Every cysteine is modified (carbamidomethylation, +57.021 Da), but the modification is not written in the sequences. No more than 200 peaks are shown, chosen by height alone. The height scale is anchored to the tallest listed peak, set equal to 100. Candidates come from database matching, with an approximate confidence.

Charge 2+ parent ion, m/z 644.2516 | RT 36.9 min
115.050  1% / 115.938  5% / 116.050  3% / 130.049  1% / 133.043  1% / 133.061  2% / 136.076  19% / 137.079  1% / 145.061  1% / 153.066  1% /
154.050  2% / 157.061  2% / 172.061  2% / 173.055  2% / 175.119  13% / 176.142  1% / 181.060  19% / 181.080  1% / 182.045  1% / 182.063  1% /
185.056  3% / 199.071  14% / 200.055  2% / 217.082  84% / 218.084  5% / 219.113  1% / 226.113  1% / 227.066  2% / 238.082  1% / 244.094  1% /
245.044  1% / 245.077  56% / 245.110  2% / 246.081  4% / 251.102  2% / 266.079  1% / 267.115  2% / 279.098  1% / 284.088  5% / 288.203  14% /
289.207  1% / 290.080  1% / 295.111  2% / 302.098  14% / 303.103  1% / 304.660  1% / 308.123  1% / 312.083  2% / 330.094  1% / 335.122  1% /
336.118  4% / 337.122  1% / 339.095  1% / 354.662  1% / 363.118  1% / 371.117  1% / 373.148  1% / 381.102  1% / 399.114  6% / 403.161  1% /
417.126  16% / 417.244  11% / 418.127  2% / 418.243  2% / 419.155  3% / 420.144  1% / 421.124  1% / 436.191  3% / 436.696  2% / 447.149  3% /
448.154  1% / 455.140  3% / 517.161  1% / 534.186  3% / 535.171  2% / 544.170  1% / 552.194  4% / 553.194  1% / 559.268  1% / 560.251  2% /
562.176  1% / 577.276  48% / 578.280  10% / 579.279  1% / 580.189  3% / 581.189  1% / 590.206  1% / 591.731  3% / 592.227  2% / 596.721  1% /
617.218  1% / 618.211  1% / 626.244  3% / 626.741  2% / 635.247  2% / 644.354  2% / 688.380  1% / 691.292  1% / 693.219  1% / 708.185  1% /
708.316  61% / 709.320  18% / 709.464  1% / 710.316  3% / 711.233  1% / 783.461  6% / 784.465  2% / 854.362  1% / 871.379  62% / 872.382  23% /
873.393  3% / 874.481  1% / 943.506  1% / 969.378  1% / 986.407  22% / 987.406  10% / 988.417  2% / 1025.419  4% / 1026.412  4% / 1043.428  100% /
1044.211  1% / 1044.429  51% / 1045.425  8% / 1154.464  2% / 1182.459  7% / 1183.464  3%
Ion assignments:
* 175.119 = y1 +R
* 288.203 = y2 +L
* 417.244 = y3 +E
* 577.276 = y4 +C
* 708.316 = y5 +M
* 354.662 = y5++
* 871.379 = y6 +Y
* 436.191 = y6++
* 986.407 = y7 +D
* 1043.428 = y8 +G
* 245.077 = b2 +DE
* 302.098 = b3 +G
* 417.126 = b4 +D
* 580.189 = b5 +Y
* 711.233 = b6 +M
* 559.268 = y4-H2O
* 560.251 = y4-NH3
* 691.292 = y5-NH3
* 969.378 = y7-NH3
* 1025.419 = y8-H2O
* 1154.464 = y9-H2O
* 227.066 = b2-H2O
* 284.088 = b3-H2O
* 399.114 = b4-H2O
* 562.176 = b5-H2O
* 693.219 = b6-H2O
* 217.082 = a2
* 552.194 = a5
* 635.247 = parent-H2O++
* 145.061 = internal-GD-CO
* 173.055 = internal-GD
* 251.102 = internal-DY-CO
* 267.115 = internal-YM-CO
* 279.098 = internal-DY
* 290.080 = internal-CE
* 295.111 = internal-YM
* 336.118 = internal-GDY
* 421.124 = internal-MCE
* 455.140 = internal-YMC
* 133.043 = imm C(cam)
* 136.076 = imm Y
* 137.079 = imm Y iso1
* 218.084 = a2 iso1
* 246.081 = b2 iso1
* 289.207 = y2 iso1
* 303.103 = b3 iso1
* 337.122 = internal-GDY iso1
* 418.127 = b4 iso1
* 418.243 = y3 iso1
* 436.696 = y6++ iso1
* 553.194 = a5 iso1
* 578.280 = y4 iso1
* 579.279 = y4 iso2
* 581.189 = b5 iso1
* 709.320 = y5 iso1
* 872.382 = y6 iso1
* 873.393 = y6 iso2
* 987.406 = y7 iso1
* 988.417 = y7 iso2
* 1044.429 = y8 iso1
* 1045.425 = y8 iso2
Peptide call: DEGDYMCELR
Chance of being right: 0.99
Precursor mass error: -1.6 ppm
Matched intensity: 84%
Backbone bonds with an ion: 8 of 9
Protein: Thy-1 membrane glycoprotein (Thy1, P01830)
Species: Rattus norvegicus
Precursor neutral mass: 1286.489 Da
Residues the ladder does not order: D1-E2

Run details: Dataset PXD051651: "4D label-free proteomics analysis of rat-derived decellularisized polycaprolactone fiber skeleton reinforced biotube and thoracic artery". Sample from Rattus norvegicus. The study profiles the proteins in two decellularized rat-derived scaffolds to judge their capacity to induce vascular regeneration as vascular grafts. It compares a decellularized polycaprolactone fiber skeleton reinforced biotube with decellularized thoracic artery using label-free proteomics. Conditions of this sample: material: decellularized polycaprolactone fiber reinforced biotube. Proteins were cut into peptides with trypsin. Run on Orbitrap Fusion, fragmented with HCD.